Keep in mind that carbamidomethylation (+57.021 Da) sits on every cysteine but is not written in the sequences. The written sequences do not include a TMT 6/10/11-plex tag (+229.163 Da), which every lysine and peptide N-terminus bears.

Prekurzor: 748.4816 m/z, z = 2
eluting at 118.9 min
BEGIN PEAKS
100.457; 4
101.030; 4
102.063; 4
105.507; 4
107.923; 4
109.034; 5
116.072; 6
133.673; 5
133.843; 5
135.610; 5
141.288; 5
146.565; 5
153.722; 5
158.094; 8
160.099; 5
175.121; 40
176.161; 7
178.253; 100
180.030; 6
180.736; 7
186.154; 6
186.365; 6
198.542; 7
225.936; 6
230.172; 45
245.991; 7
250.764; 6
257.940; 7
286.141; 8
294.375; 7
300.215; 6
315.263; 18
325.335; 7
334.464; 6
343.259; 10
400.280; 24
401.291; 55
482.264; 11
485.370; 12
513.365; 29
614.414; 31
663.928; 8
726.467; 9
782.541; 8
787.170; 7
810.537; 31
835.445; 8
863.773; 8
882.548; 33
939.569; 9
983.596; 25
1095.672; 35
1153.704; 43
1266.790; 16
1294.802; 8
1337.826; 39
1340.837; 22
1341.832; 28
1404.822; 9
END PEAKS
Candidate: LGITPVVADILR
Reliability: confident, 99%
Chemical formula: C66[13C]4H123N16[15N]O18
Calculated mass: 1494.9337 Da
Matched intensity: 52%
Backbone bonds with an ion: 7 of 11
From protein: Single-stranded-DNA-specific exonuclease RecJ (Dhaf_3611, B8FQU1)
Protein positions: 26-37
Taxon: Desulfitobacterium hafniense
Observed mass: 1494.949 Da
Residues whose order the peaks leave open: P5-V6, V7-D9
Fragment annotation: y(1) (175.121), y(3) (401.291), y(8) (882.548), y(9) (983.596), y(11) (1153.704), b(1) (343.259), b(2) (400.280), b(3) (513.365), b(4) (614.414), b(6) (810.537), b(9) (1095.672), y(1)-NH3 (158.094), a(1) (315.263), a(3) (485.370), a(6) (782.541), int VAD (286.141), int PVVAD (482.264), cleaved tag (230.172)

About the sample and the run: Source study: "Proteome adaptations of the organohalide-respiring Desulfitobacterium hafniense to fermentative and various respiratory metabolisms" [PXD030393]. Species sampled: Desulfitobacterium hafniense DCB-2. Conditions of this sample: strain: DCB-2; material: cells; extract: OFF-Gel peptide fraction; fraction: 05. Enzyme: trypsin. Acquired on Orbitrap Fusion Lumos with HCD.